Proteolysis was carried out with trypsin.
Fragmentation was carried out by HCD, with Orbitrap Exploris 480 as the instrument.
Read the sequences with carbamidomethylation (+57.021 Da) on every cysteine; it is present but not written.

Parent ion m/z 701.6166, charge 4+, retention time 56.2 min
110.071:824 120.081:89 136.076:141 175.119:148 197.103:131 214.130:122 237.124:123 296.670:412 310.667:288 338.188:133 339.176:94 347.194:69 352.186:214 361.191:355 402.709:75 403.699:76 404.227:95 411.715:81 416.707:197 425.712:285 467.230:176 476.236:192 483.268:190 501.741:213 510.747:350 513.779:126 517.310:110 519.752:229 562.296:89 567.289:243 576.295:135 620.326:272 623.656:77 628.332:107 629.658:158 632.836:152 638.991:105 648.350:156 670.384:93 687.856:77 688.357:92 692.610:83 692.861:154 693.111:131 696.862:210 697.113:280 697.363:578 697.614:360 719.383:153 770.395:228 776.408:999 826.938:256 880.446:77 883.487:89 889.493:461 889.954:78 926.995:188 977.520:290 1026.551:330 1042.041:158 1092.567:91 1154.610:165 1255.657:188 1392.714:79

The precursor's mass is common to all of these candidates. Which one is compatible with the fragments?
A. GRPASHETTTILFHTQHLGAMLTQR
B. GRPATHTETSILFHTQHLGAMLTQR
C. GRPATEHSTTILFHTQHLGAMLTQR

Candidate B, GRPATHTETSILFHTQHLGAMLTQR. Matches among the b and y ions: 22 for A, 32 for B and 23 for C.

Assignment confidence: 99%
Matched peaks: 776.408 = y7; 110.071 = imm(H); 697.363 = prec-17^4; 889.493 = y8; 697.614 = prec-17^4 M+1; 361.191 = b7^2; 510.747 = b10-18^2; 1026.551 = y9; 977.520 = y17^2; 310.667 = b6^2; 425.712 = b8^2; 697.113 = prec-18^4; 620.326 = b6; 826.938 = y14^2; 567.289 = b11-18^2; 519.752 = b10^2; 770.395 = y13^2; 352.186 = b7-18^2; 696.862 = y12^2; 416.707 = b8-18^2; 476.236 = b9^2; 483.268 = b5; 926.995 = y16^2; 1255.657 = y11; 467.230 = b9-18^2; 1154.610 = y10; 1042.041 = y18^2; 648.350 = y5; 719.383 = y6; 632.836 = b12^2; 175.119 = y1; 576.295 = b11^2; 197.103 = b2-17; 513.779 = y9^2; 214.130 = b2; 517.310 = y4; 628.332 = y11^2; 638.991 = b17^3; 404.227 = y3; 688.357 = y12-18^2 M+1; 1092.567 = y19^2; 883.487 = y15^2; 120.081 = imm(F); 1392.714 = y12; 687.856 = y12-18^2; 880.446 = b16-18^2